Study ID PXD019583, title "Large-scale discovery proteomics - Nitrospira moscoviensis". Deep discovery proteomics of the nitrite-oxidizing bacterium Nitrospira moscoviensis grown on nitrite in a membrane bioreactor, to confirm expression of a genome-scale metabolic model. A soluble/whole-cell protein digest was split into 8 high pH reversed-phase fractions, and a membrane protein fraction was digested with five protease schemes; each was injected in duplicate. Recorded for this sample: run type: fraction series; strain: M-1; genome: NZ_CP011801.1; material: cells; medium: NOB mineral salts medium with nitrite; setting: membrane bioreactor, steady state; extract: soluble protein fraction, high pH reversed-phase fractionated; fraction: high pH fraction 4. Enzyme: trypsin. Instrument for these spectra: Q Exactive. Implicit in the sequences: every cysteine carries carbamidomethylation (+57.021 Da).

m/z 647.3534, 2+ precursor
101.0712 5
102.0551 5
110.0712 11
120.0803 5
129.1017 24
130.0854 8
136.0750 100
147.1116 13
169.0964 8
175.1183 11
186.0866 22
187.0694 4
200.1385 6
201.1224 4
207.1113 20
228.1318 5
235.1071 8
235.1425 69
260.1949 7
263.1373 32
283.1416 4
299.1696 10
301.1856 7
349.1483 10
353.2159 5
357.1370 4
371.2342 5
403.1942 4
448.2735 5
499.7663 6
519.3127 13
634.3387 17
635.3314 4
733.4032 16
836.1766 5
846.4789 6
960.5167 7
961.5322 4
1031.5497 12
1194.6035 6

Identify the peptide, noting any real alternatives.
VYANLVDASTLK (prob. 99%)

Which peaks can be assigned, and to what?
y1-H2O 129.1017; y1-NH3 130.0854; Imm-Y 136.0750; y1 147.1116; int(AN) 186.0866; int(DA) 187.0694; int(NL-CO) 200.1385; int(YA-CO) 207.1113; int(NL) 228.1318; int(YA) 235.1071; a2 235.1425; y2 260.1949; b2 263.1373; int(ANL) 299.1696; int(YAN) 349.1483; y4 448.2735; y5 519.3127; y6 634.3387; y7 733.4032; y8 846.4789

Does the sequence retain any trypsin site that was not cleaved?
None were missed.

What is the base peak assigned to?
That peak, m/z 136.0750, is Imm-Y: the immonium ion of tyrosine.